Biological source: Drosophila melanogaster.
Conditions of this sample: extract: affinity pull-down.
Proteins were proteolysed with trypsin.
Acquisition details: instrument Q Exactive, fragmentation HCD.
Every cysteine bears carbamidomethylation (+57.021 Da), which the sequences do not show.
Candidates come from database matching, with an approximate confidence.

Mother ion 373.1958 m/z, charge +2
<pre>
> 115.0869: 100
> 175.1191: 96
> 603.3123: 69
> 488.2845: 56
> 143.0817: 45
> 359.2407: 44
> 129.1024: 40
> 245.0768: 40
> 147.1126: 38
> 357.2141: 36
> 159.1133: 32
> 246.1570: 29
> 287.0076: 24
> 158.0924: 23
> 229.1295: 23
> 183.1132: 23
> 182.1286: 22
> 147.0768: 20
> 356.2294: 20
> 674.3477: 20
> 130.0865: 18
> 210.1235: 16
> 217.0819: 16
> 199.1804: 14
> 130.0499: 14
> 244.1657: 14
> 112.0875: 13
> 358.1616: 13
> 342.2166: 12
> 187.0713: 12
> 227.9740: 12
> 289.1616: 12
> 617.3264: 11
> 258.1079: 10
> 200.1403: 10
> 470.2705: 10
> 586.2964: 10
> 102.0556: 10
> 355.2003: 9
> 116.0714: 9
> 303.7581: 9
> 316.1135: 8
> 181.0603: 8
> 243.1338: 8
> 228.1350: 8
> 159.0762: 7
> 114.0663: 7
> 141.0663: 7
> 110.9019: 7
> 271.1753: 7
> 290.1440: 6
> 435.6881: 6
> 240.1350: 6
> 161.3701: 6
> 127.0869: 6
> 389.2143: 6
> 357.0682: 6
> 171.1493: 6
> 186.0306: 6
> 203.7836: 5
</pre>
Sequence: AADELAR, 99%
Mods: none
Molecular formula: C30H52N10O12
Theoretical neutral mass: 744.3766 Da
Matched intensity: 56%
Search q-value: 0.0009
Measured neutral mass: 744.377 Da
Ion assignments: [(175.1191, "y1"), (246.1570, "y2"), (359.2407, "y3"), (488.2845, "y4"), (603.3123, "y5"), (674.3477, "y6"), (143.0817, "b2"), (258.1079, "b3"), (158.0924, "y1-NH3"), (229.1295, "y2-NH3"), (342.2166, "y3-NH3"), (470.2705, "y4-H2O"), (115.0869, "a2"), (159.0762, "AD-CO internal"), (187.0713, "AD internal"), (217.0819, "DE-CO internal"), (243.1338, "EL internal"), (245.0768, "DE internal"), (316.1135, "ADE internal"), (358.1616, "DEL internal"), (102.0556, "Imm-E"), (112.0875, "Imm-R-NH3")]